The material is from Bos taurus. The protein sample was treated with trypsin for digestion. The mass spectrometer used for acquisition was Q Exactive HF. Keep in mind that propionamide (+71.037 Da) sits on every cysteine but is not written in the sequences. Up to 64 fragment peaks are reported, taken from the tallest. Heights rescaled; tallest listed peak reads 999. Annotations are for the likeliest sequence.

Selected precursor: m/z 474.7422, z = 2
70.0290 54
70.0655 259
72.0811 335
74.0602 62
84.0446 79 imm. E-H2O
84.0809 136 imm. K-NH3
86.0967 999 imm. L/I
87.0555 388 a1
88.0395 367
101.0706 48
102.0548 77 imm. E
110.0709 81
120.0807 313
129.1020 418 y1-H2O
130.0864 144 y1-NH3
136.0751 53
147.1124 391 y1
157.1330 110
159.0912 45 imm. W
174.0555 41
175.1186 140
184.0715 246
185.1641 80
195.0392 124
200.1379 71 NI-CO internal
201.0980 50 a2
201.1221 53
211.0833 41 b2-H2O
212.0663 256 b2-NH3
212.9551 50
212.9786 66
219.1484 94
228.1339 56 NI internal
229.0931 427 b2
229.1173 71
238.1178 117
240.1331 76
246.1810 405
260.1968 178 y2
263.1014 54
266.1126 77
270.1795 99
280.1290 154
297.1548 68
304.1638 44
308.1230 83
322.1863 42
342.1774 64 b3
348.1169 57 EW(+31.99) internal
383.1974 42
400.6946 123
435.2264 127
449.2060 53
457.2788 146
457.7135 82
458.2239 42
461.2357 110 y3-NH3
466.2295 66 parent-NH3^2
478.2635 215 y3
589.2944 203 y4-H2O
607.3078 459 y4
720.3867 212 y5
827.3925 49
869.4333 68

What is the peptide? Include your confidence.
1. NNIEW(+31.99)LK (prob. 90%)

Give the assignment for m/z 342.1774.
The signal at m/z 342.1774 is annotated b3: the first 3 residues (NNI), charge 1+.

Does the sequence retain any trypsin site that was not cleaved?
None.

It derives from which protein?
Glutamyl aminopeptidase (ENPEP, Q32LQ0), residues 935 to 941.